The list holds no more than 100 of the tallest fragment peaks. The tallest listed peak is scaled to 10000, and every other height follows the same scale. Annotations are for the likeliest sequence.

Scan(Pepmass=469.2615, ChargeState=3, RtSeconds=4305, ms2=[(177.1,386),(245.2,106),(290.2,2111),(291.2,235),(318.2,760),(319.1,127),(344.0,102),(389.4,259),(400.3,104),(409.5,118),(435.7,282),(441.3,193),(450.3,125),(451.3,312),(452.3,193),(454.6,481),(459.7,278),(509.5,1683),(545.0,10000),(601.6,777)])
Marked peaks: y8^2 at 435.7, y9^2 +F at 509.5, y10^2 +A at 545.0, y11^2 +L at 601.6, b2 +(cam)-FL at 318.2, b3 +A at 389.4, a1 at 177.1, a2 at 290.2
Possible identities:
- (cam)-FLAFANPLSGRR (prob. 0.35)

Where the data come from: Sample source (organism): Mus musculus. Sample conditions: strain: C57BL/6J; material: soleus muscle; treatment: hypergravity. Digestion enzyme: trypsin. Analysis was carried out on LTQ Orbitrap Elite. Low-resolution MS/MS; allow 0.5 m/z on fragment masses.